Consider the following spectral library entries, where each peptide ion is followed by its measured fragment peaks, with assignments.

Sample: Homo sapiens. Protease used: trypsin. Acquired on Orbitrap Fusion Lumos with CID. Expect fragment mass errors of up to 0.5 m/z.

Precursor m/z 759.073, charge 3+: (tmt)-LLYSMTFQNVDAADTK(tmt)
714.09 (100) (b10^2)
807.15 (40) (b12^2)
842.64 (39) (b13^2)
951.06 (29)
849.44 (27) (y6)
747.30 (24)
646.30 (22) (y4-NH3)
592.32 (22) (y3)
645.35 (21) (y4-H2O)
741.37 (20)
664.46 (20) (b9^2)
376.26 (17) (y1)
663.37 (16) (y4)
950.39 (15) (b15^2)
714.99 (13)
574.37 (12) (y3-H2O)
477.34 (12) (y2)
850.41 (11) (y6 13C)
831.44 (10) (y6-H2O)
593.38 (9) (y3 13C)
834.74 (9)
771.65 (9) (b11^2)
843.48 (8)
798.49 (8)
705.57 (7)
1213.66 (6) (b8)
743.28 (6)
723.08 (6)
748.28 (6)
837.60 (6) (b5)
730.96 (6)
832.48 (5)
575.30 (5)
644.27 (5)
734.44 (5) (y5)
619.29 (5) (b3)
706.52 (5)
1085.58 (5) (b7)
938.56 (5) (b6)
833.67 (4)
Est. probability: 0.99

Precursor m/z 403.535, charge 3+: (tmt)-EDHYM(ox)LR
382.29 (100)
397.59 (36) (parent-H2O^3)
371.64 (29)
292.18 (17)
336.99 (15)
376.31 (13)
306.19 (13) (b3^2)
598.35 (12) (y4)
504.96 (10)
368.19 (9) (y5^2)
474.20 (9) (b2)
611.31 (8) (b3)
359.17 (8) (b1)
425.73 (6) (y6^2)
387.78 (6) (b4^2)
534.30 (5)
435.22 (5) (y3)
299.65 (4) (y4^2)
373.41 (3)
136.10 (3) (imm. Y)
394.64 (3)
461.29 (2) (b5^2)
526.69 (2)
383.32 (2)
288.22 (2) (y2)
297.12 (2)
393.63 (2)
337.86 (2)
370.20 (2)
172.07 (2)
283.19 (1)
175.08 (1)
267.72 (1)
354.46 (1)
416.97 (1)
360.17 (1) (b1 13C)
612.35 (1) (b3 13C)
517.80 (1)
246.20 (1)
388.84 (1)
Est. probability: 0.99